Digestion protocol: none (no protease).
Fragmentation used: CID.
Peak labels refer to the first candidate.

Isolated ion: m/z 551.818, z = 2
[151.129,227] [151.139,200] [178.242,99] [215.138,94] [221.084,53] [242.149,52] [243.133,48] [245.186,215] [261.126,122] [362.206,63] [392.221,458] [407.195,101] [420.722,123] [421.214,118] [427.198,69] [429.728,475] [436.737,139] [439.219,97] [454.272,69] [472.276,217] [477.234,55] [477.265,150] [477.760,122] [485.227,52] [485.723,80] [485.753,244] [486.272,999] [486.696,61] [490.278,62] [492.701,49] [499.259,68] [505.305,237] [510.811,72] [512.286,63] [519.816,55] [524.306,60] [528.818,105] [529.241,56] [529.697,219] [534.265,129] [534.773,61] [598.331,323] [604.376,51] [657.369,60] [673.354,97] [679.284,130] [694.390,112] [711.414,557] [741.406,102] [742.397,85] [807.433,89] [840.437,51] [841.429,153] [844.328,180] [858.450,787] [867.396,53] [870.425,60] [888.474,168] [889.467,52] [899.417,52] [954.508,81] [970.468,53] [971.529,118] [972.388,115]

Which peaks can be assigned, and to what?
ion	m/z
b8++	486.272
b7	858.450
b6	711.414
b7++	429.728
y3	392.221
b5	598.331
y4	505.305
y2	245.186
b7-NH3	841.429
b8-H2O++	477.265
b7-H2O++	420.722
internal IM(+15.99)	261.126
b8-NH3++	477.760
b8	971.529
b7-NH3++	421.214
b6-NH3	694.390
b8-NH3	954.508
b4	499.259
parent-CH4SO++	519.816
b7-H2O	840.437
y5	604.376

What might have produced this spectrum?
QRDVVIM(+15.99)LL (confidence 0.99)

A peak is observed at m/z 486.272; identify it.
m/z 486.272 is labelled b8++, which refers to the first 8 residues (QRDVVIML), charge 2+.

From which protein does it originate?
Ras-related protein Rab-37 (RAB37, Q96AX2), residues 133 to 141.

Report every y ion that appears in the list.
y2, y3, y4 and y5.